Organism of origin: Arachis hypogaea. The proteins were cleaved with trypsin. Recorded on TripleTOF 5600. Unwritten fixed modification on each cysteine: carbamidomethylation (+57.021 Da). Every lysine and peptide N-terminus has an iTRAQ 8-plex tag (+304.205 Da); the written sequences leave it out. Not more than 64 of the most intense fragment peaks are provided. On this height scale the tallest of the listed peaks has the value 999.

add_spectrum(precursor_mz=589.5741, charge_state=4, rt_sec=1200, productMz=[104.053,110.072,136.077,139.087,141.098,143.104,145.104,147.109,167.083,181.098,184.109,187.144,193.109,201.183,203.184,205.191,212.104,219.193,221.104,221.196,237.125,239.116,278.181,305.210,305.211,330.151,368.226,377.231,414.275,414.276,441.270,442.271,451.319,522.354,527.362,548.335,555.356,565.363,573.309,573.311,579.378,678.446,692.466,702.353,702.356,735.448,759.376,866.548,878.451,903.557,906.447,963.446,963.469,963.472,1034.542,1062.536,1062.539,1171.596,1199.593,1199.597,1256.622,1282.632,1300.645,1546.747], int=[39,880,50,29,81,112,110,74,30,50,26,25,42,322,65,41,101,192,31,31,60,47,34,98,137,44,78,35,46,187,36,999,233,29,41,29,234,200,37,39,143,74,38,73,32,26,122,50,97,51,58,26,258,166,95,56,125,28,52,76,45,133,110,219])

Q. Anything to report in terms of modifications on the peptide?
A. No, none.

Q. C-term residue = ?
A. K = lysine.

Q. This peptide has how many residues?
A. A total of 15 residues.

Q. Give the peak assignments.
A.
104.05  immonium M
110.07  immonium H
136.08  immonium Y
221.10  internal HT-H2O
239.12  internal HT
305.21  whole tag
414.28  a1+
442.27  b1+
451.32  y1+
548.34  y2-NH3+
565.36  y2+
573.31  b2+
678.45  y3+
702.36  b3+
759.38  b4+
878.45  a5+
906.45  b5+
963.47  b6+
1034.54  a7+
1062.54  b7+
1171.60  a8+
1199.59  b8+
1282.63  b9-H2O+
1300.65  b9+
1546.75  b11-H2O+

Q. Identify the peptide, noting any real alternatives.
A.
#1 HMEGFGVHTYTLLNK | 0.99

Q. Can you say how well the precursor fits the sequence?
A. Expected m/z 589.5739; deviation +0.3 ppm.

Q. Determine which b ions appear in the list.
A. b1, b2, b3, b4, b5, b6, b7, b8 and b9.

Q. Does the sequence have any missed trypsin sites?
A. It has none.

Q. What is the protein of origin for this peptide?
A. Catalase (Ahy_A08g037744, A0A445BRP0), residues 201 to 215.